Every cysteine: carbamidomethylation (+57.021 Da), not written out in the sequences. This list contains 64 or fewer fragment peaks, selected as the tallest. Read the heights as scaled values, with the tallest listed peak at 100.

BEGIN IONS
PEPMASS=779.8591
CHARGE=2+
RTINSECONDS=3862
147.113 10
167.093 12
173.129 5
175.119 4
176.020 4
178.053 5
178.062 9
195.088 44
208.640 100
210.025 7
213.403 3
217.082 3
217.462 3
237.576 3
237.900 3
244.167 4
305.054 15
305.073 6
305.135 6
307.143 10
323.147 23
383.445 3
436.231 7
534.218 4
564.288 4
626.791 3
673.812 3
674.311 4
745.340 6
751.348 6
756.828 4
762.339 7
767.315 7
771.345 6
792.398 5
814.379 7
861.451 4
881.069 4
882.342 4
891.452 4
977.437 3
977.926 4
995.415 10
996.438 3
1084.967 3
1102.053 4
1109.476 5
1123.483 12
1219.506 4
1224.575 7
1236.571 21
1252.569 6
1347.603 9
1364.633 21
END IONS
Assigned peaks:
b2: 195.09
b3: 323.15
y10: 1236.57
y11: 1364.63
y9: 1123.48
a2: 167.09
y8: 995.42
y2: 307.14
y1: 147.11
y11-NH3: 1347.60
b4: 436.23
b7: 814.38
a11: 1224.58
y6: 745.34
b3-H2O: 305.14
precursor-NH3++: 771.35
b11: 1252.57
y12++: 751.35
y7: 882.34
b5: 564.29
y11-NH3++: 674.31
b8: 977.44
y11-H2O++: 673.81
b11++: 626.79
Match: GHQLQLDYFGACK and a sodium ion in place of a proton (+21.982 Da), position not fixed by the fragments
Probability: 0.90
Protein match: SPARC-like protein 1 (Sparcl1, P70663)
Residues: 484-496
Precursor neutral mass: 1557.704 Da

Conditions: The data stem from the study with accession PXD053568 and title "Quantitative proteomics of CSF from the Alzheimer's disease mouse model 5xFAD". This sample is of Mus musculus origin. Digest: trypsin. Instrument: Q Exactive HF, HCD.